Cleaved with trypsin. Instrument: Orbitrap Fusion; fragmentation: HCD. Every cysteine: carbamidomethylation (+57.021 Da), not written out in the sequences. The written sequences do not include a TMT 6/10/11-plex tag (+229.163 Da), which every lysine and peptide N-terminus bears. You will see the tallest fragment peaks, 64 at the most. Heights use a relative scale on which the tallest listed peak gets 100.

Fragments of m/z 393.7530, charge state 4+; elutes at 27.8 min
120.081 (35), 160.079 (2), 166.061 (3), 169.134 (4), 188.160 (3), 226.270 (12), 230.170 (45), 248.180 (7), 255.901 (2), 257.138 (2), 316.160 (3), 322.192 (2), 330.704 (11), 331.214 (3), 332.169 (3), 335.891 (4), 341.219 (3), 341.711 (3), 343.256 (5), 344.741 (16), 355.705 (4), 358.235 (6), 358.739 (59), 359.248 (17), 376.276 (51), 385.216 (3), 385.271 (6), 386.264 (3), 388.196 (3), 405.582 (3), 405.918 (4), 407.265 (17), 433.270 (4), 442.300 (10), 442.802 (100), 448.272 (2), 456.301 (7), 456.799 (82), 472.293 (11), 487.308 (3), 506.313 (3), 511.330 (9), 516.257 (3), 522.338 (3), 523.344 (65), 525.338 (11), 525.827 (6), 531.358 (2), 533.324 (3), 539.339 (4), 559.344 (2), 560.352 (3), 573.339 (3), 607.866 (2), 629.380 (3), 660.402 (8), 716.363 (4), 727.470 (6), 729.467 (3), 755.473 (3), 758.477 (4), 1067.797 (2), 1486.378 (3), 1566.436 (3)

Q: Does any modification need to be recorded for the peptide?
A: No, none to report.

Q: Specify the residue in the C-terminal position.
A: K, lysine.

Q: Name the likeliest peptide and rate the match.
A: EKPVHFK (95%)

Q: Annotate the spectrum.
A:
120.081	F immonium
230.170	intact tag
322.192	y3-NH3++
330.704	y3++
331.214	a1
358.739	b2++
359.248	y1-NH3
376.276	y1
407.265	b3++
456.799	b4++
506.313	y2-NH3
523.344	y2
660.402	y3